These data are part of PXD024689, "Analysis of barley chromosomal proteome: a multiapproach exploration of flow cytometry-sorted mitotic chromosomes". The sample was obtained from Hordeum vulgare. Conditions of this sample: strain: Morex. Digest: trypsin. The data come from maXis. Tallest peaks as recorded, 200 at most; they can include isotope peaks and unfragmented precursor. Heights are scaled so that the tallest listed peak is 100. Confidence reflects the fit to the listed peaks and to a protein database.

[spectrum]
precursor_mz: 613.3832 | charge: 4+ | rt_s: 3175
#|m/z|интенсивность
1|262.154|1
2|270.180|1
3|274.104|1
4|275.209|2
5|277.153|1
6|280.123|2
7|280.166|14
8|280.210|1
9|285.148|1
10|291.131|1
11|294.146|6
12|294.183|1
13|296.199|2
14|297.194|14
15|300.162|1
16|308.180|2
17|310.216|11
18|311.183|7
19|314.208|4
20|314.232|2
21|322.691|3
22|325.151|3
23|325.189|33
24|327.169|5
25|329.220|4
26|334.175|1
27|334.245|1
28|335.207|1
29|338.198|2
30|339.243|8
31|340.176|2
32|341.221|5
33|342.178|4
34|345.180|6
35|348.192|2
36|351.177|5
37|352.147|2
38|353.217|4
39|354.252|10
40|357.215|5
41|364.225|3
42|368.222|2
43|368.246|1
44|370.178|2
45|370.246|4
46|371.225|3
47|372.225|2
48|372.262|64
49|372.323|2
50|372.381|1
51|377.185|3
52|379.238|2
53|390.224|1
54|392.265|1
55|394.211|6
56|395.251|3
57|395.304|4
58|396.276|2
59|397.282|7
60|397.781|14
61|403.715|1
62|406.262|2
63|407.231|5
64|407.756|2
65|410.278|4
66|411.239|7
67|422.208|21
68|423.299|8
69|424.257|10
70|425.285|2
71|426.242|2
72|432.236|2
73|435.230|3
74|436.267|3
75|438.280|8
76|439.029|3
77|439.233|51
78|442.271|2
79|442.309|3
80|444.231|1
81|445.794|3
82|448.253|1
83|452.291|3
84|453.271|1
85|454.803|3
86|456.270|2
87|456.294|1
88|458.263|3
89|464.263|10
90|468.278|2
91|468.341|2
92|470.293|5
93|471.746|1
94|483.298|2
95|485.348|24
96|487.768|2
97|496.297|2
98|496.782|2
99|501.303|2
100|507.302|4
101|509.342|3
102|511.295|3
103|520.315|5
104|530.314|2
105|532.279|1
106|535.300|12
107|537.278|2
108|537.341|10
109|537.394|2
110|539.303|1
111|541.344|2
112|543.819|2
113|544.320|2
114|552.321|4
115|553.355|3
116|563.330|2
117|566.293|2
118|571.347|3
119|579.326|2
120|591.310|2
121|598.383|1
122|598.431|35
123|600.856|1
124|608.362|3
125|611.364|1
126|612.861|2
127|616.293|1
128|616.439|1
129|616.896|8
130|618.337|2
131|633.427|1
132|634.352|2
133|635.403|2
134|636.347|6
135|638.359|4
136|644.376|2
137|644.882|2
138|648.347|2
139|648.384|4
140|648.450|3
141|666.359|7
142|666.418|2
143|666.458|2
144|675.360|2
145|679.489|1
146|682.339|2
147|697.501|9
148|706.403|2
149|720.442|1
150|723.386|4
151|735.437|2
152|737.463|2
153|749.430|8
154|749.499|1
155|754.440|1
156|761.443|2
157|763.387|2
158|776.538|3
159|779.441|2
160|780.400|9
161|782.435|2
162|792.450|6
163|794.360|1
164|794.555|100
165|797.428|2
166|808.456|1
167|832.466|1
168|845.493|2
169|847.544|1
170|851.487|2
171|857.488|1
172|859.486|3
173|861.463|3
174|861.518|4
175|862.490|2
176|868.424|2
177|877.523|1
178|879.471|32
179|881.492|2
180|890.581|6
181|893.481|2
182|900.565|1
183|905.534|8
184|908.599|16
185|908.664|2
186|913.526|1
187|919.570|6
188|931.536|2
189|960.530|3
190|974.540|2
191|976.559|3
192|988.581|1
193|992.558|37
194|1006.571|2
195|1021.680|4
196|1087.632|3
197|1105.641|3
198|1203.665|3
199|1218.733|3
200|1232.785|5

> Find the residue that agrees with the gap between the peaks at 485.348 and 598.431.
A gap of 113.083 fits leucine or isoleucine (L/I), residue mass 113.084.

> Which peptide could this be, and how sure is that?
LLSGVTIAHGGVIPNINPVLLPKK
Estimated probability: 0.99

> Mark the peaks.
275.209 -> y2 | 372.262 -> y3 | 485.348 -> y4 | 598.431 -> y5 | 697.501 -> y6 | 794.555 -> y7 | 397.781 -> y7²⁺ | 908.599 -> y8 | 454.803 -> y8²⁺ | 1021.680 -> y9 | 1232.785 -> y11 | 616.896 -> y11²⁺ | 314.208 -> b3 | 571.347 -> b6 | 1006.571 -> b11 | 1105.641 -> b12 | 1218.733 -> b13 | 354.252 -> y3-H2O | 296.199 -> b3-H2O | 353.217 -> b4-H2O | 452.291 -> b5-H2O | 666.418 -> b7-H2O | 737.463 -> b8-H2O | 931.536 -> b10-H2O | 1087.632 -> b12-H2O | 544.320 -> b12-H2O²⁺ | 600.856 -> b13-H2O²⁺ | 706.403 -> b15-H2O²⁺ | 270.180 -> internal-GVI | 310.216 -> internal-VIP | 325.189 -> internal-IPN | 339.243 -> internal-LPK | 342.178 -> internal-NIN | 345.180 -> internal-SGVT | 351.177 -> internal-HGGV | 357.215 -> internal-LSGV | 423.299 -> internal-PVLL | 424.257 -> internal-VIPN | 439.233 -> internal-PNIN | 648.450 -> internal-PVLLPK

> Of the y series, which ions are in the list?
y2, y3, y4, y5, y6, y7, y8, y9 and y11.